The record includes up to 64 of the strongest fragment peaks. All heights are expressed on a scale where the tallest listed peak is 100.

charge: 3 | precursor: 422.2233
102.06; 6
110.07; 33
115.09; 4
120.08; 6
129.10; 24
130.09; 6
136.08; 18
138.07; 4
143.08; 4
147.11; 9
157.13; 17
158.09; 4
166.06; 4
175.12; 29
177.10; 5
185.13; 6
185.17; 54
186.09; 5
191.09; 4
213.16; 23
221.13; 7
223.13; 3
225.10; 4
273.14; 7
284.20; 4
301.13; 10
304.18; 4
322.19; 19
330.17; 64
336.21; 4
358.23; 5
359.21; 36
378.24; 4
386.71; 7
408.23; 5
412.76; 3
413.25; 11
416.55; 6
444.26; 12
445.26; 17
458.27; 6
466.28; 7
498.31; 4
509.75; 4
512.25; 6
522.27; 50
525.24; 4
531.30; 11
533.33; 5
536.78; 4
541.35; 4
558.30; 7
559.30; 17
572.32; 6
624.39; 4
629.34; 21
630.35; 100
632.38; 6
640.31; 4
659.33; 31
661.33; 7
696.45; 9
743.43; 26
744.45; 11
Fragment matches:
175.12  y1 +R
522.27  y4 +VM[Oxidation]T
512.25  y8²⁺
466.28  b4
629.34  b5 +Y
158.09  y1-NH3
359.21  y3-CH4SO
458.27  y4-CH4SO
416.55  parent-NH3³⁺
110.07  imm(H)
136.08  imm(Y)
Call: KLSHYNVM[Oxidation]TR - 95%
Modifications: oxidation on M8
Precursor error: +6.9 ppm
Matched intensity: 25%
Bonds covered: 5 of 9
Source protein: Formate dehydrogenase (DEACI_0613, A0A8S0WMR2)
Location: 432-441
Measured neutral mass: 1263.648 Da
Residues the ladder does not order: K1-L2, S3-H4, V7-T9

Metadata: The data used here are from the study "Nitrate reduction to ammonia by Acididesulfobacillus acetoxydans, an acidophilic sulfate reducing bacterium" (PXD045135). Material from Acididesulfobacillus acetoxydans was analysed. The sample: strain: DSM 29876; material: cells; medium: anoxic basal medium with glycerol and yeast extract; time: mid-exponential phase; treatment: sulfate as electron acceptor (20 mM sulfate). The protease used was trypsin. Fragmentation: HCD; instrument: Orbitrap Exploris 480.